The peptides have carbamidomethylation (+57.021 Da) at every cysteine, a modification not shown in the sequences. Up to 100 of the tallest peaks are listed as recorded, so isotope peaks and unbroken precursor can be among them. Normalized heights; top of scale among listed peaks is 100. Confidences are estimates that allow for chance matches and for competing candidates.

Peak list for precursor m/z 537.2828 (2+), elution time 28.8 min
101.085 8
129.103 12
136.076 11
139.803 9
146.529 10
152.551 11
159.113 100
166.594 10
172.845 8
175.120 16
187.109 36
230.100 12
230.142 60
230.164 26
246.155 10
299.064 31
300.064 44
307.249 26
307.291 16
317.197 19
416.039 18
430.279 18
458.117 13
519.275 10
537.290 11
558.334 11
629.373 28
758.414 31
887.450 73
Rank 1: SVEEAQLAAR
Probability correct: 99%
Modified residues: none
Mass error: -0.2 ppm
Share of listed intensity explained: 50%
Cleavages seen: 8 of 9
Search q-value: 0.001
From protein: Nicotinate-nucleotide pyrophosphorylase [carboxylating] (A0A131Y160)
Location: 200-209
Taxon: Ixodes ricinus
Order not fixed by the main ion series: S1-V2
Matched peaks: 159.113 (a2), 887.450 (y8), 187.109 (b2), 758.414 (y7), 629.373 (y6), 317.197 (y3), 430.279 (y4), 175.120 (y1), 558.334 (y5), 246.155 (y2)

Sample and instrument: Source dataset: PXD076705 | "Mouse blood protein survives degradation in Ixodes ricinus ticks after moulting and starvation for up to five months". The sample was obtained from Ixodes ricinus. Experimental condition: material: whole tick protein extract (pooled ticks). Cleaved with trypsin. Measured on Q Exactive HF (HCD).